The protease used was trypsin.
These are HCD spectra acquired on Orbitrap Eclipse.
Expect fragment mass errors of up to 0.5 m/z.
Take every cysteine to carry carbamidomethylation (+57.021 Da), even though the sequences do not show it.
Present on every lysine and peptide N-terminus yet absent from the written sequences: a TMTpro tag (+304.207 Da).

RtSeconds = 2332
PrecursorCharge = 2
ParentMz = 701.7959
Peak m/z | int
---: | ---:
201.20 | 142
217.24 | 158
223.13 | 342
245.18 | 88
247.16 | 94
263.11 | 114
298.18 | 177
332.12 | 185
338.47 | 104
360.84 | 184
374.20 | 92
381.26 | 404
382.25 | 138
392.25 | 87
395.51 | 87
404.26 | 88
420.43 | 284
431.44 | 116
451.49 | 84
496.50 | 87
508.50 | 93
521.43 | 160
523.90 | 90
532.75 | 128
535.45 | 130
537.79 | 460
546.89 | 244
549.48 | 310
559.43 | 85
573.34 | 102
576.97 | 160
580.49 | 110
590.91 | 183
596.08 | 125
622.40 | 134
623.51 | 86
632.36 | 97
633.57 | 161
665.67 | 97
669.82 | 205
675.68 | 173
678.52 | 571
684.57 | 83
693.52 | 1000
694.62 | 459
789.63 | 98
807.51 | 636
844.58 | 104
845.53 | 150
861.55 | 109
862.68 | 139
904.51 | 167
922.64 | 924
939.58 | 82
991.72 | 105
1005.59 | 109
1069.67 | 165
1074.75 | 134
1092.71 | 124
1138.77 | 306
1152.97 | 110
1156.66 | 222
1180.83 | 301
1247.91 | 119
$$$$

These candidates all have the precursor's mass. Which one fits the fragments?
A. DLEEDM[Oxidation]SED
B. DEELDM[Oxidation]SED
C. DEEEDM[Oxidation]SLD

C, sequence DEEEDM[Oxidation]SLD.

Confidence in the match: confident, 99%
Peak labels: 247.16: y2; 420.43: b1; 549.48: b2; 678.52: b3; 807.51: b4; 922.64: b5; 1069.67: b6; 1156.66: b7; 904.51: b5-H2O; 521.43: a2